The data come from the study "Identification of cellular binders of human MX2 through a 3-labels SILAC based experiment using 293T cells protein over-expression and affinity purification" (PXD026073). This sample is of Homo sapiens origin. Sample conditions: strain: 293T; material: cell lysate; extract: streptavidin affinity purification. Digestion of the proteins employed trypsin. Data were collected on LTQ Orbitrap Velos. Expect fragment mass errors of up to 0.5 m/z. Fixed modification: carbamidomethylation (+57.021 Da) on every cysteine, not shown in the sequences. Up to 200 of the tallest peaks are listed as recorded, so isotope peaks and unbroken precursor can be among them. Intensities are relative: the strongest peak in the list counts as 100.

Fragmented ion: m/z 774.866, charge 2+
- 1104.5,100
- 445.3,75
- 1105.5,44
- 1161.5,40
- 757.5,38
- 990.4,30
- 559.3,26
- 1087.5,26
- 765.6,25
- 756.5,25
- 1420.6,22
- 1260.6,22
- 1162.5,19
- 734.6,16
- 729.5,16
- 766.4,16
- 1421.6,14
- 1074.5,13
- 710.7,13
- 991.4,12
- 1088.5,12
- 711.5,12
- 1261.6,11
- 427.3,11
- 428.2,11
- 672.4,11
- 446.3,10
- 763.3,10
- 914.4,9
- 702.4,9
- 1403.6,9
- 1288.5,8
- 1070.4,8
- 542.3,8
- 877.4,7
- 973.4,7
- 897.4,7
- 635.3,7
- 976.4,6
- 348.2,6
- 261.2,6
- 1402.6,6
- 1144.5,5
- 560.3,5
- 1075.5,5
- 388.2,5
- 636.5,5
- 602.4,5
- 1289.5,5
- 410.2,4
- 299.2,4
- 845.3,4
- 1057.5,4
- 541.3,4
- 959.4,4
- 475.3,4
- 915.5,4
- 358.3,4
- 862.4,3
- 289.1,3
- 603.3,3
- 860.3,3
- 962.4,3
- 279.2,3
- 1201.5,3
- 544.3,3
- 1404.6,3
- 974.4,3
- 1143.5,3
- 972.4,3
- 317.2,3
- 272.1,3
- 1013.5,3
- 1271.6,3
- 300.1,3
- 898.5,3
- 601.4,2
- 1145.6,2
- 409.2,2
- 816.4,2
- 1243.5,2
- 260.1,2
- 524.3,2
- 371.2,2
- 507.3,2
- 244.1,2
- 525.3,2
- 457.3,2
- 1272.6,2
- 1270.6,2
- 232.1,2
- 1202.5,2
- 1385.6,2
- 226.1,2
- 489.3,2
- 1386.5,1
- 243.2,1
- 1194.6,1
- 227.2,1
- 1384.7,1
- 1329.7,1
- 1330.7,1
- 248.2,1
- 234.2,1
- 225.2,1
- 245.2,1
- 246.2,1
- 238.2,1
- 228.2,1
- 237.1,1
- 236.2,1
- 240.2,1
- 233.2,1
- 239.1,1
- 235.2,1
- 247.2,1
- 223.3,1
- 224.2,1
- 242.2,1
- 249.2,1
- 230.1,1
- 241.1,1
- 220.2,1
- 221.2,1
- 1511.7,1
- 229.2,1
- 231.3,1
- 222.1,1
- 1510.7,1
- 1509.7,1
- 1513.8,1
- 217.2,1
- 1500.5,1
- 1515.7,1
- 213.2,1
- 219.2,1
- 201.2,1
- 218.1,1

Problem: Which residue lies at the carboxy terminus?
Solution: K, that is, lysine.

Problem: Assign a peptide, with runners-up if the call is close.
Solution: KCVSCQNLNPSNK
Posterior probability: 0.99
Other contenders: none in contention

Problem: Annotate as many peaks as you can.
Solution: 244.1: y2-NH3; 272.1: b2-NH3; 289.1: b2; 348.2: y3; 371.2: b3-NH3; 388.2: b3; 427.3: y4-H2O; 445.3: y4; 446.3: y4 M+1; 475.3: b4; 541.3: y5-H2O; 542.3: y5-NH3; 559.3: y5; 560.3: y5 M+1; 635.3: b5; 672.4: y6; 710.7: y12++; 763.3: b6; 765.6: precursor-H2O++; 860.3: b7-NH3; 877.4: b7; 897.4: y8-NH3; 898.5: y8-NH3 M+1; 914.4: y8; 915.5: y8 M+1; 962.4: a8; 972.4: b8-H2O; 973.4: b8-NH3; 974.4: b8-NH3 M+1; 990.4: b8; 991.4: b8 M+1; 1057.5: y9-NH3; 1074.5: y9; 1075.5: y9 M+1; 1087.5: b9-NH3; 1088.5: b9-NH3 M+1; 1104.5: b9; 1105.5: b9 M+1; 1143.5: y10-H2O; 1144.5: y10-NH3; 1145.6: y10-NH3 M+1; 1161.5: y10; 1162.5: y10 M+1; 1201.5: b10; 1202.5: b10 M+1; 1243.5: y11-NH3; 1260.6: y11; 1261.6: y11 M+1; 1271.6: b11-NH3; 1272.6: b11-NH3 M+1; 1288.5: b11; 1289.5: b11 M+1; 1403.6: y12-NH3; 1404.6: y12-NH3 M+1; 1420.6: y12; 1421.6: y12 M+1

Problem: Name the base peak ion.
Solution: For m/z 1104.5, the assignment is b9: the first 9 residues (KCVSCQNLN), charge 1+.

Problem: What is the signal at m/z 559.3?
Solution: At m/z 559.3: y5, corresponding to the last 5 residues (NPSNK), charge 1+.